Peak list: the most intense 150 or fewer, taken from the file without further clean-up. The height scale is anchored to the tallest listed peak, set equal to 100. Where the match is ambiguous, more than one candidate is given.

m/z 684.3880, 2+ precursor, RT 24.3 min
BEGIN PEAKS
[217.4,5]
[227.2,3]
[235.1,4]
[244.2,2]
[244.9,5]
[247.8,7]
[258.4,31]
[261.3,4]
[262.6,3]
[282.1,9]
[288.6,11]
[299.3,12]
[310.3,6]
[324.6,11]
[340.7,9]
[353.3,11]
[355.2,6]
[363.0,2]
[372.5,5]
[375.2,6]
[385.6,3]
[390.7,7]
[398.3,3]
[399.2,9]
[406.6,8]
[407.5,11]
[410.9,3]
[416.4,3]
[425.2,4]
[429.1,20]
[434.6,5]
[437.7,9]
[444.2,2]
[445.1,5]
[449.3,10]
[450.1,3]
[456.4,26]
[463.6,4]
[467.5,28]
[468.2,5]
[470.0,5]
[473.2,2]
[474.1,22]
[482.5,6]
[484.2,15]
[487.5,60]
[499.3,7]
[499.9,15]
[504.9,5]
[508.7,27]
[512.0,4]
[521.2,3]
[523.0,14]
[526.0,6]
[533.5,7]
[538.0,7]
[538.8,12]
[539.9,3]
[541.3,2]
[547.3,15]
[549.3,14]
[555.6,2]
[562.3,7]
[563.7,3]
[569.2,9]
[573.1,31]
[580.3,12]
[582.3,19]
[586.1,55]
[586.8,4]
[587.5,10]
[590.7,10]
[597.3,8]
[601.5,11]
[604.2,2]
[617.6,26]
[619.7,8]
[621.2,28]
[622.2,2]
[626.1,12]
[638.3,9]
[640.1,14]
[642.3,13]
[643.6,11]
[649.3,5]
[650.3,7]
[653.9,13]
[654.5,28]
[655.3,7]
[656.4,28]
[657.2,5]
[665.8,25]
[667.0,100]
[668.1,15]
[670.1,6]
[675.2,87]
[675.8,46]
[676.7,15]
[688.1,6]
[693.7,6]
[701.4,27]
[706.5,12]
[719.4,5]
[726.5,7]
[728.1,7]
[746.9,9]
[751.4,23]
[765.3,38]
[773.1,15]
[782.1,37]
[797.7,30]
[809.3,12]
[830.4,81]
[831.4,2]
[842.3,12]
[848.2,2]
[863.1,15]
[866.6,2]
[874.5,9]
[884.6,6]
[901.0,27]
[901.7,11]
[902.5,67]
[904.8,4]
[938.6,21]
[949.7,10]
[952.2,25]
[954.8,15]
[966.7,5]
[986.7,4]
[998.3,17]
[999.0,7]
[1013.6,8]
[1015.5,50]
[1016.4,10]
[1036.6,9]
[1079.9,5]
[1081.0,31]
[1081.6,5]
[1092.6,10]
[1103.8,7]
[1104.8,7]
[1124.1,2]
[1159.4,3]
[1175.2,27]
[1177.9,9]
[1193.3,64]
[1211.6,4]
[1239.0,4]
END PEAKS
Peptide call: [-17.0265]-QLKNAEDVAKLR - high, 99%
Elemental formula: C59H102N18O19
Calculated mass: 1366.7569 Da
Bond coverage: 7 of 11
Protein: Small ribosomal subunit protein uS5 (rpsE, A0A2T5IP79)
Taxon: Trichococcus patagoniensis
Observed mass: 1366.761 Da
Order taken from the database: Q1-K3, N4-A5, K10-L11
What each peak is: 353.3 is b3 | 398.3 is y3-H2O | 399.2 is y3-NH3 | 416.4 is y3 | 449.3 is b4-H2O | 487.5 is y4 | 521.2 is b5-NH3 | 569.2 is y5-NH3 | 586.1 is y5 | 649.3 is b6-H2O | 650.3 is b6-NH3 | 667.0 is b6 | 668.1 is b6 iso1 | 675.2 is p-H2O^2 | 701.4 is y6 | 765.3 is b7-NH3 | 782.1 is b7 | 830.4 is y7 | 831.4 is y7 iso1 | 1015.5 is y9 | 1016.4 is y9 iso1 | 1193.3 is b11

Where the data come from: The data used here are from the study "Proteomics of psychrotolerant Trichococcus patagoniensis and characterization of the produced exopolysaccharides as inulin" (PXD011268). Taxonomy: Trichococcus patagoniensis. Experimental condition: strain: DSM 18806T; material: cells; treatment: growth at 0 °C; extract: French press lysate, in-gel tryptic digest; fraction: gel slice d. The protein sample was treated with trypsin for digestion. Spectra from LTQ Orbitrap, fragmentation method CID. Low-resolution MS/MS; allow 0.5 m/z on fragment masses.